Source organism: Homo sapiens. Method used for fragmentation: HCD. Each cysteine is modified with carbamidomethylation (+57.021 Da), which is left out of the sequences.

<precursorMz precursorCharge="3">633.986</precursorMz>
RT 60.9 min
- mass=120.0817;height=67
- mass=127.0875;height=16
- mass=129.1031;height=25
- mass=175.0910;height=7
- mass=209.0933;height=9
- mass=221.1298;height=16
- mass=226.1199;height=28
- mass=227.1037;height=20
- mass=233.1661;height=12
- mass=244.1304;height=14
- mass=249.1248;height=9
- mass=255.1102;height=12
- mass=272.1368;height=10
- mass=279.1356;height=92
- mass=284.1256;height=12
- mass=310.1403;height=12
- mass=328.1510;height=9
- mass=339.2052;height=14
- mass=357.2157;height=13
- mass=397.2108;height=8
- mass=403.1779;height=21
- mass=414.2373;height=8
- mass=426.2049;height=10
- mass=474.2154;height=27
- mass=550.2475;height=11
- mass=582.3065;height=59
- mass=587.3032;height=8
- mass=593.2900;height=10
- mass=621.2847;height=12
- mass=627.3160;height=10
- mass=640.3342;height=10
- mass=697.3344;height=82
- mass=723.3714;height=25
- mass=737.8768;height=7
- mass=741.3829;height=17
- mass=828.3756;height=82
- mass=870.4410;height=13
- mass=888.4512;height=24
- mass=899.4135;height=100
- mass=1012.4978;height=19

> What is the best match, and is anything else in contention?
DKLGPETFLAMDRFPY - very strong

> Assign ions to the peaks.
279.14	y2+
426.20	y3+
582.31	y4+
697.33	y5+
828.38	y6+
899.41	y7+
1012.50	y8+
244.13	b2+
357.22	b3+
414.24	b4+
640.33	b6+
741.38	b7+
888.45	b8+
737.88	b13++
226.12	b2-H2O+
227.10	b2-NH3+
339.21	b3-H2O+
397.21	b4-NH3+
723.37	b7-H2O+
870.44	b8-H2O+
221.13	int. TF-CO
249.12	int. TF
272.14	int. DR
284.13	int. GPE
310.14	int. PET-H2O
328.15	int. PET
403.18	int. MDR
474.22	int. AMDR
550.25	int. MDRF
120.08	F immonium

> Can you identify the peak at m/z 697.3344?
The peak at m/z 697.3344 belongs to y5+, i.e. the last 5 residues (DRFPY), charge 1+.

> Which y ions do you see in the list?
y2, y3, y4, y5, y6, y7 and y8.

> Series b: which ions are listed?
b2, b3, b4, b6, b7, b8 and b13.